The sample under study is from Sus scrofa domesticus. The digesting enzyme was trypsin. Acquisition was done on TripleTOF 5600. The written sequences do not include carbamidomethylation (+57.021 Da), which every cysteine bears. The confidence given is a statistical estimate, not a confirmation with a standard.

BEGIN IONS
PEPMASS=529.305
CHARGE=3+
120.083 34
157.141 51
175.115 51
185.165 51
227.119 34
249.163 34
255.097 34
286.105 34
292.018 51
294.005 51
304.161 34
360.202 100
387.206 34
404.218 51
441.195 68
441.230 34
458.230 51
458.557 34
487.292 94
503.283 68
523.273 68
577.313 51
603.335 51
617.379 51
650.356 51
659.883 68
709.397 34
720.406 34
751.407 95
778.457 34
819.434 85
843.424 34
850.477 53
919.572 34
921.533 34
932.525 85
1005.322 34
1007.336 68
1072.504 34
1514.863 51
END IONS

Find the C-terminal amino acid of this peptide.
Arginine, i.e. R.

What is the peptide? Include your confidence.
APVLVNAAVTYSKPR
Certainty: 0.99
Competing matches: -

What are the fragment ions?
y6 = 751.407, y4 = 487.292, y12++ = 659.883, y7 = 850.477, y11++ = 603.335, y5 = 650.356, y14 = 1514.863, y8 = 921.533

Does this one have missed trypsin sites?
No.

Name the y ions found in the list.
y4, y5, y6, y7, y8, y11, y12 and y14.

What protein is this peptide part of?
ATP synthase F(0) complex subunit g, mitochondrial (ATP5MG, A0A287A725), residues 12 to 26.

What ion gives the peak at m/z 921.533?
The signal at m/z 921.533 is annotated y8: the last 8 residues (AVTYSKPR), charge 1+.